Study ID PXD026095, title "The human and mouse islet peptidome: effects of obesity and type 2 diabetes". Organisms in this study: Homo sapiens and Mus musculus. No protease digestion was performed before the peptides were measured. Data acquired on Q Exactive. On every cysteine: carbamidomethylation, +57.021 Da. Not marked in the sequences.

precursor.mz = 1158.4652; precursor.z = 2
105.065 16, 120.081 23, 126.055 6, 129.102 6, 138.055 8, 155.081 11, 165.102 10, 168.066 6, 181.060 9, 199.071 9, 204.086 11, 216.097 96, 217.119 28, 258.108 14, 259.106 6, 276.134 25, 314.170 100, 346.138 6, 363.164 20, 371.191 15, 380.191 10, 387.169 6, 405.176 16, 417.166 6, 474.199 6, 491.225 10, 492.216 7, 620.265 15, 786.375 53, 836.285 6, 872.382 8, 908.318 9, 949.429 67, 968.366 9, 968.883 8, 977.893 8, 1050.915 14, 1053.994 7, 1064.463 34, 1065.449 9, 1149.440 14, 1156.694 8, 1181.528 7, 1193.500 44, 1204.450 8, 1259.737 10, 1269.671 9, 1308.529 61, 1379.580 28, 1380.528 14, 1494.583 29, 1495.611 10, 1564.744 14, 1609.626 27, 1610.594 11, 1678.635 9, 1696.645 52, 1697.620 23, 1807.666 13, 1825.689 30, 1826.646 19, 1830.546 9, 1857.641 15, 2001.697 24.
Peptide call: SQFQESDDADEDYGRDSGPPT
Match confidence: high
Chemical formula: C94H134N26O43 | Mass error: +2.6 ppm | Intensity explained: 73% | Bonds covered: 15 of 20 | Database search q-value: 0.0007 | Protein: Nuclear ubiquitous casein and cyclin-dependent kinase substrate 1 (NUCKS1, Q9H1E3) | Neutral mass: 2314.916 Da | Order taken from the database: S1-Q2, G14-S17, P20-T21
Identified fragments:
217.12 y2
314.17 y3
371.19 y4
786.38 y8
949.43 y9
1064.46 y10
1193.50 y11
1308.53 y12
1379.58 y13
1494.58 y14
1609.63 y15
1696.65 y16
1825.69 y17
1050.92 y19++
216.10 b2
363.16 b3
491.23 b4
620.27 b5
1678.64 y16-H2O
1807.67 y17-H2O
968.37 y18-H2O++
968.88 y18-NH3++
199.07 b2-NH3
346.14 b3-NH3
474.20 b4-NH3
1149.44 precursor-H2O++
155.08 internal GP
258.11 internal QE
276.13 internal QF
405.18 internal FQE
492.22 internal DYGR
120.08 immonium F